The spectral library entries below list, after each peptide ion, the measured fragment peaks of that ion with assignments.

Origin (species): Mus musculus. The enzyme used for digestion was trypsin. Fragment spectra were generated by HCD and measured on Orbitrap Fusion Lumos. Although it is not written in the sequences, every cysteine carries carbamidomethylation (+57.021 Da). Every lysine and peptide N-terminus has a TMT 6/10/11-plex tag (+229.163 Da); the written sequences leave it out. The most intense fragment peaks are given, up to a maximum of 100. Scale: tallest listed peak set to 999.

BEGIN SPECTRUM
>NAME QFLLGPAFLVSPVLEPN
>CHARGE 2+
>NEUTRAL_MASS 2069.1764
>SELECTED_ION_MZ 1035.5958
m/z       RA        label
=============================
618.38    999       b3
178.31    910
731.46    804       b4
230.11    748       y2
505.30    554       b2
956.58    529       b7
788.49    487       b5
358.23    448       b1
230.17    443       whole tag
178.31    433
631.54    359
1103.65   350       b8
1388.38   347
853.41    346
120.08    311       imm(F)
197.13    289
724.82    264
730.35    254
338.73    245
302.15    240
421.06    239
1984.27   229
856.15    227
832.35    223
1167.97   221
617.27    216
160.92    214
560.06    210
136.08    210
270.96    209
311.60    209
265.05    199
237.51    194
443.27    190
290.06    188
229.77    187
181.10    181
178.16    177
164.11    177
133.46    174
168.28    170
144.82    170
212.45    170
189.04    165
138.37    164
159.79    161
193.08    161
103.98    152
158.51    145
107.51    142
111.96    140
114.39    134
112.06    131
END SPECTRUM
Match probability: 99%

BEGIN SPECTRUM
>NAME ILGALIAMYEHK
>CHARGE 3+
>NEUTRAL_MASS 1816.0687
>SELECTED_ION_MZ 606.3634
m/z       RA        label
=============================
697.48    999       b5
584.40    769       b4
376.28    519       y1
513.33    445       y2
230.17    369       whole tag
881.60    314       b7
810.56    265       b6
257.17    262       y2++
642.38    215       y3
513.36    198       b3
805.44    179       y4
343.25    136       b1
136.08    111       imm(Y)
556.40    97        a4
936.48    91        y5
669.48    84        a5
456.34    84        b2
1008.52   78        y6 isotope
312.69    78        y3-H2O++
1007.52   76        y6
624.37    74        y3-H2O
315.26    67        a1
1013.65   54
1012.64   42        b8
405.79    42
267.12    40        internal MY-CO
403.22    39        y4++
110.07    35        imm(H)
221.10    35
249.10    33        internal EH-H2O
242.15    32        internal LGA
829.45    29
782.57    26        a6
178.31    25
156.08    23
696.48    23
598.28    23
468.74    22        y5++
1120.60   22        y7
1305.75   22
265.12    22        internal YE-CO
545.31    21
313.24    21
293.11    20        internal YE
321.69    20        y3++
748.41    20
120.08    20
349.24    19
263.14    19
267.11    18        internal EH
295.11    18        internal MY
728.45    17
178.30    17
430.17    17        internal YEH
495.32    16        y2-H2O
771.41    16
203.08    16        internal AM
700.41    15
870.50    15
601.34    15
359.21    15
635.36    14
504.26    14        y6++
230.16    14
188.16    14
199.18    14
338.18    13
355.23    13        internal LGAL
386.26    13
176.16    13
809.57    13
185.13    13        internal AL
230.18    13
698.53    12
330.27    12
610.41    12
884.54    12
385.70    12
230.11    11
285.68    11
375.27    11
746.43    11
428.34    11        a2
441.30    11
505.32    11
248.18    11
197.13    11
989.51    11        y6-H2O
357.21    11
645.38    10
583.39    10
359.25    10        y1-NH3
END SPECTRUM
Match probability: 99%